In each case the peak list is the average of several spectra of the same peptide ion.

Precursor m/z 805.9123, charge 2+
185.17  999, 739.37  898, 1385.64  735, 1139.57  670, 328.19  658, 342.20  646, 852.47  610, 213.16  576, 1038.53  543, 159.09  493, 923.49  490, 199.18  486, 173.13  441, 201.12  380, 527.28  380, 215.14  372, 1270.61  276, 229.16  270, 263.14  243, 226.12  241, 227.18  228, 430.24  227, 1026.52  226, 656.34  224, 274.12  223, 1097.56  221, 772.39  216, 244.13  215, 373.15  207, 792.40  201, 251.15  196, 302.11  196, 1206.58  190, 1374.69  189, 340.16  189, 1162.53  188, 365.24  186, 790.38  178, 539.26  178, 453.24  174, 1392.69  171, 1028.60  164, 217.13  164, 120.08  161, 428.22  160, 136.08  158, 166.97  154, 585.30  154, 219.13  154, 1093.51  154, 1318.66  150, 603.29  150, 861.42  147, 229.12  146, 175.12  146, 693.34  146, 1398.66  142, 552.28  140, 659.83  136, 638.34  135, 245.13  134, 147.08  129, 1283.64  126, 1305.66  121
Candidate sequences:
  VLDWAAEGLHNVSIS | 0.99
Elemental formula: C72H111N19O23
Explained intensity: 29%
Protein match: Ribonucleoside-diphosphate reductase 1 subunit alpha (nrdA, P00452)
Residues whose order the peaks leave open: V1-L2, E7-N11, I14-S15
What each peak is:
219.13: y2
1026.52: y10
1097.56: y11
1283.64: y12
1398.66: y13
213.16: b2
328.19: b3
585.30: b5
656.34: b6
1206.58: b11
1305.66: b12
1392.69: b13
201.12: y2-H2O
1374.69: b13-H2O
185.17: a2
373.15: internal DWA
159.09: imm W

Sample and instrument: The sample was prepared from Escherichia coli. Fragmentation method: HCD.